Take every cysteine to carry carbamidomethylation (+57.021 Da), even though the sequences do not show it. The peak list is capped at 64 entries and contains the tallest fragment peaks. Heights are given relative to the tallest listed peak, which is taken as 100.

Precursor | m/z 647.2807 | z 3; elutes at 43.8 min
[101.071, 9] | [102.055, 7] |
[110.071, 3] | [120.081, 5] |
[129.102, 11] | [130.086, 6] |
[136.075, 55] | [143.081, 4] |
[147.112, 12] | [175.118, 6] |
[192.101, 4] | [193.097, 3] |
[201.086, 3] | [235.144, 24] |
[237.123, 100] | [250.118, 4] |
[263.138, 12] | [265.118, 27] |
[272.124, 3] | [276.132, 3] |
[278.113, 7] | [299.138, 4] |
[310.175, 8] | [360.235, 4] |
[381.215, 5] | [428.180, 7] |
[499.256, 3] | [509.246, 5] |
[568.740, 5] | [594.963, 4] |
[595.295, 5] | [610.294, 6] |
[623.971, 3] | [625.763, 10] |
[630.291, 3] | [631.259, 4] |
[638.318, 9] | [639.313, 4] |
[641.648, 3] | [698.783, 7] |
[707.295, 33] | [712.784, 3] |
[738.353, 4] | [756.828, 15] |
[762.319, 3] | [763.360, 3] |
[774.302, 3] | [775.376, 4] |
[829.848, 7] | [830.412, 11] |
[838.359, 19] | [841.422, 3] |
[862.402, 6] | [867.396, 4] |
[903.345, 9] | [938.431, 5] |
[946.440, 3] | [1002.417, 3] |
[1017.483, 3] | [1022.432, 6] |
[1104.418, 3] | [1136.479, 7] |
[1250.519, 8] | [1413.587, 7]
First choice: TYYVYNNCSHQEAYK
Posterior probability: 99%
Theoretical neutral mass: 1938.8207 Da; Precursor mass error: -0.2 ppm; Share of listed intensity explained: 76%; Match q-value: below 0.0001; Measured neutral mass: 1938.820 Da
Fragment ions:
101.071,Q immonium
102.055,E immonium
110.071,H immonium
129.102,y1-H2O
130.086,y1-NH3
136.075,Y immonium
147.112,y1
201.086,int EA
235.144,int YV-CO
237.123,a2
250.118,int YN-CO
263.138,int YV
265.118,b2
278.113,int YN
310.175,y2
381.215,y3
428.180,b3
568.740,y9++
625.763,y10++
638.318,y5
698.783,y11-NH3++
707.295,y11++
756.828,y12++
775.376,y6
829.848,y13-NH3++
838.359,y13++
862.402,y7
1022.432,y8
1136.479,y9
1250.519,y10
1413.587,y11

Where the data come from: Proteins were proteolysed with trypsin. MS instrument: Orbitrap Exploris 480 | fragmentation: HCD.